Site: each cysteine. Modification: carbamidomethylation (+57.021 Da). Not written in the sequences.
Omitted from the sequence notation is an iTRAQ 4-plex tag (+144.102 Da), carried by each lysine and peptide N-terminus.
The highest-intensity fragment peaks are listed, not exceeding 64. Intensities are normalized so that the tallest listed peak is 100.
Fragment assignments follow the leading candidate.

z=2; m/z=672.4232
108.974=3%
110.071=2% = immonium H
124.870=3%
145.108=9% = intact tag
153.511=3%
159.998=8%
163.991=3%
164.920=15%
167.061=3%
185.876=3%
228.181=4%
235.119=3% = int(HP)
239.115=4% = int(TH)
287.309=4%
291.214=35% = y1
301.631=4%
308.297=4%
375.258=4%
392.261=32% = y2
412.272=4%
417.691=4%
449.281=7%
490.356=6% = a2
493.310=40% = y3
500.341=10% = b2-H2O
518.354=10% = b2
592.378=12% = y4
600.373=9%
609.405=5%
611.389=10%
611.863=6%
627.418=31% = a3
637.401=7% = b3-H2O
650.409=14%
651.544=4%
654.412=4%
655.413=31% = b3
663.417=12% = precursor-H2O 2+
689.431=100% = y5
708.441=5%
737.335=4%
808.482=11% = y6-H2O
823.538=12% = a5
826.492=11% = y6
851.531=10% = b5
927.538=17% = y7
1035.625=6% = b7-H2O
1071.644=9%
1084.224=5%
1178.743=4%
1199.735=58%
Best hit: KTHPVTTK
Confidence in the match: near certain, 99%
PTMs: only the fixed ones
Precursor mass error: +1.5 ppm
Intensity explained: 66%
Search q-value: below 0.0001
Protein: L-lactate dehydrogenase (Ldhal6b, Q8BVP2)
Position in protein: 319-326
Measured neutral mass: 1342.832 Da
Stretches of unproven order: none

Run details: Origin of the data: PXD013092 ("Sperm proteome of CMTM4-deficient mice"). The specimen is from Mus musculus. Sample details: material: sperm; itraq mix: Cmtm4 knockout and wild type. The proteins underwent trypsin digestion. The measurements were made on Q Exactive.